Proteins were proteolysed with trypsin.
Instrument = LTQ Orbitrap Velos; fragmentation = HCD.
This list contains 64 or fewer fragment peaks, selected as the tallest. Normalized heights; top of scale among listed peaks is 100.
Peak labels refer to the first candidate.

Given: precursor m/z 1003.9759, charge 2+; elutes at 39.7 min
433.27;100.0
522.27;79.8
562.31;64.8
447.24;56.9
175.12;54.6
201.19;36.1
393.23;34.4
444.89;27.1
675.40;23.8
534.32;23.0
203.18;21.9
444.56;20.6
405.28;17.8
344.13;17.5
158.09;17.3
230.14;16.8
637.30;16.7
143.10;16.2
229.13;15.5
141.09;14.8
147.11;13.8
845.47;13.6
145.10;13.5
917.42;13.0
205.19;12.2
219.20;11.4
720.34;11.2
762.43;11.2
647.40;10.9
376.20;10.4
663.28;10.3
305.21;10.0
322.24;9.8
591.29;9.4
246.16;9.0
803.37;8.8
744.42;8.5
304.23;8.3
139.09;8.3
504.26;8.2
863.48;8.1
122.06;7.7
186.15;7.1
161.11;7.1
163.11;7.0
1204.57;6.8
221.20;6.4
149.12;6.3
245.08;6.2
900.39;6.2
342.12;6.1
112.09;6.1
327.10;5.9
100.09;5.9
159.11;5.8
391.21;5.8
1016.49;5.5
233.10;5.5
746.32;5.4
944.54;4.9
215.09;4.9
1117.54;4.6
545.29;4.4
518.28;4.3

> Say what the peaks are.
y1 +R at 175.12, y2 +A at 246.16, y3 +F at 393.23, y4 +E at 522.27, y5 +D at 637.30, b1 +[iTRAQ8plex]-Q at 433.27, b2 +E at 562.31, b3 +L at 675.40, b4 +S at 762.43, b5 +T at 863.48, y1-NH3 at 158.09, y2-NH3 at 229.13, y3-NH3 at 376.20, y4-H2O at 504.26, y6-CH4SO at 720.34, b2-NH3 at 545.29, b4-H2O at 744.42, b5-H2O at 845.47, b6-H2O at 944.54, a1 at 405.28, a2 at 534.32, a3 at 647.40, int(DE) at 245.08, Imm-R-NH3 at 112.09, intact tag at 305.21

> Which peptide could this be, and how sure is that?
[iTRAQ8plex]-QELSTVNM[Oxidation]M[Oxidation]DEFAR - near certain, 99%